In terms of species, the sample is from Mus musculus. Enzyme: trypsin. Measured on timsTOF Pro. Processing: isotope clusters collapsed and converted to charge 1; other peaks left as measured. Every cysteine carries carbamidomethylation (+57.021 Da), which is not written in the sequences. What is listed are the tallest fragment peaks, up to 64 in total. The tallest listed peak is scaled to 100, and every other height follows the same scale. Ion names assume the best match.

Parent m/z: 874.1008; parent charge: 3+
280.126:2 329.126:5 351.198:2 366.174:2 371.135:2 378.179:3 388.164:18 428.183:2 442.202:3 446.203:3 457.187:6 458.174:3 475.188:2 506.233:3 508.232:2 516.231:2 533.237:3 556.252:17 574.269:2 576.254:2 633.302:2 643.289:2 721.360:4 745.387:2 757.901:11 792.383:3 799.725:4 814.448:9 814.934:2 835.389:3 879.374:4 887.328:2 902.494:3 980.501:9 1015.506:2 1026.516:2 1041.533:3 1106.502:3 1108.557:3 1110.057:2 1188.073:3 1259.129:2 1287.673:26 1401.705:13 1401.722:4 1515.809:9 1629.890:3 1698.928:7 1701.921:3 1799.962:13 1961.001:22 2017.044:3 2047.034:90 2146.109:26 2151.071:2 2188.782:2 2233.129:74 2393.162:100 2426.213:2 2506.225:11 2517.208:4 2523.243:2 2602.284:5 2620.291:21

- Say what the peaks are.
  b3-NH3 at 371.135, y3 at 378.179, b3 at 388.164, internal CTAL at 446.203, b4-H2O at 457.187, b4-NH3 at 458.174, b4 at 475.188, y4 at 506.233, b5-H2O at 556.252, b5 at 574.269, b6-H2O at 643.289, y13++ at 757.901, y14++ at 814.448, y7 at 835.389, y17++ at 980.501, y18-NH3++ at 1015.506, b10 at 1106.502, y20-NH3++ at 1108.557, y21-H2O++ at 1188.073, y11 at 1287.673, y12 at 1401.722, y15 at 1698.928, y16 at 1799.962, y18 at 2047.034, y19 at 2146.109, y20 at 2233.129, y21 at 2393.162, y22 at 2506.225, p at 2620.291

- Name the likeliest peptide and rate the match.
  1) NLCSVSCTALLNPNLKDTIQCAK, 0.99